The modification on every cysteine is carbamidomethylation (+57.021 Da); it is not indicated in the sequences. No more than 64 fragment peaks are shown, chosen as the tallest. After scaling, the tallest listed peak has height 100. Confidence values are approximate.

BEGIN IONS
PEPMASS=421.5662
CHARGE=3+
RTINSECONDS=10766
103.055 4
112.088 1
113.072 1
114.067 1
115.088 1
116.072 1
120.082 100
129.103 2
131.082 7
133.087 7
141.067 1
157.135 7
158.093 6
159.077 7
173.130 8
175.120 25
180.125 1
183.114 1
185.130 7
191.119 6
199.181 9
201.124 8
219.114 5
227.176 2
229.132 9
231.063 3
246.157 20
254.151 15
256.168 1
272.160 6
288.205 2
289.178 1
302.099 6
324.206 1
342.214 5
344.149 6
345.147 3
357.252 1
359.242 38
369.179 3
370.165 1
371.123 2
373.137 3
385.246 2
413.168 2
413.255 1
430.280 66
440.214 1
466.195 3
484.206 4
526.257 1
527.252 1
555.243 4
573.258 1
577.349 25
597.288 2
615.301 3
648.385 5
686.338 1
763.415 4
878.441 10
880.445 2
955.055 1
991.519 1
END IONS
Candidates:
- ASLIDDAFALAR (0.99)
Modified residues: none | Formula: C56H91N15O18 | Bonds covered: 10 of 11 | Source protein: Glutamyl aminopeptidase (ENPEP, Q07075) | Observed mass: 1261.677 Da | Residues the ladder does not order: A1-S2
Peak annotations: y1 175.120, y2 246.157, y3 359.242, y3^2 180.125, y4 430.280, y5 577.349, y5^2 289.178, y6 648.385, y7 763.415, y8 878.441, y9 991.519, b2 159.077, b3 272.160, b4 385.246, b6 615.301, b7 686.338, y1-NH3 158.093, y2-NH3 229.132, y3-NH3 342.214, y4-NH3 413.255, b2-H2O 141.067, b3-H2O 254.151, b6-H2O 597.288, a2 131.082, a4 357.252, int. AL-CO 157.135, int. SL-CO 173.130, int. SL-H2O 183.114, int. AL 185.130, int. AF-CO 191.119, int. LI-CO 199.181, int. SL 201.124, int. AF 219.114, int. LI 227.176, int. DD 231.063, int. ALA 256.168, int. DDA 302.099, int. IDD 344.149, immonium R-NH3 112.088, immonium F 120.082

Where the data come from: Sample from Homo sapiens. The sample: method: Q Exactive, LC-MS/MS. Digestion of the proteins employed trypsin. These are HCD spectra.